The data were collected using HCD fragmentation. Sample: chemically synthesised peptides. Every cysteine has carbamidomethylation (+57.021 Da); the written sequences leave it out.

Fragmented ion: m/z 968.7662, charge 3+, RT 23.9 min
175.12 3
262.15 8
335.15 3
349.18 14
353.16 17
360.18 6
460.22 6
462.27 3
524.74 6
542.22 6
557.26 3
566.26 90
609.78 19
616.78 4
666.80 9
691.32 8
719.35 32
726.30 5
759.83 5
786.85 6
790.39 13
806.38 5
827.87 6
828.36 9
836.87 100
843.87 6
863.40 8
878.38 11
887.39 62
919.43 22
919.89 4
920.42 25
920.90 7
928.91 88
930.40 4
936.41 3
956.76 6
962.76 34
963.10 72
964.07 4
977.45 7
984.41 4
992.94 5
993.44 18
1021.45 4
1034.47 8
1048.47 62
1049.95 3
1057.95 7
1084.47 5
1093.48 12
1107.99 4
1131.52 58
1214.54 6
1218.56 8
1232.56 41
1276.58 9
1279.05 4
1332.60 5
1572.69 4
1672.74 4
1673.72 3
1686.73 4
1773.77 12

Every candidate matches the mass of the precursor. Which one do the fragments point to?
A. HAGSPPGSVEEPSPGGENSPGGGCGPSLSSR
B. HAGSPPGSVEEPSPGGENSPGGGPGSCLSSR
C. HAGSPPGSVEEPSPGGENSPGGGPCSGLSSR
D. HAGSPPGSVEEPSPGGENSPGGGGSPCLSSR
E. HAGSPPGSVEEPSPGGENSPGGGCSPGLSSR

Option D: HAGSPPGSVEEPSPGGENSPGGGGSPCLSSR. In terms of matched b and y ions, the counts are 38 for A, 38 for B, 38 for C, 42 for D and 38 for E.

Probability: 99%
Explained peaks: y1 175.12 | y2 262.15 | b4-H2O 335.15 | y3 349.18 | b4 353.16 | y6^2 360.18 | b10^2 460.22 | y4 462.27 | b11^2 524.74 | int(PGGENS) 542.22 | y12-H2O^2 557.26 | y12^2 566.26 | y13^2 609.78 | b13^2 616.78 | y14^2 666.80 | b8 691.32 | y6 719.35 | y16^2 759.83 | b17^2 786.85 | b9 790.39 | y7 806.38 | y18-H2O^2 827.87 | y18-NH3^2 828.36 | y18^2 836.87 | b18^2 843.87 | y8 863.40 | b19-H2O^2 878.38 | b19^2 887.39 | b10 919.43 | y9 920.42 | y20^2 928.91 | precursor-H2O^3 962.76 | precursor-NH3^3 963.10 | y10 977.45 | b22^2 992.94 | y21^2 993.44 | b23^2 1021.45 | y11 1034.47 | b11 1048.47 | y22^2 1057.95 | b25-H2O^2 1084.47 | b25^2 1093.48 | y12 1131.52 | b13-H2O 1214.54 | y13 1218.56 | b13 1232.56 | y27^2 1276.58 | y14 1332.60 | b17 1572.69 | y18 1672.74 | b18 1686.73 | b19 1773.77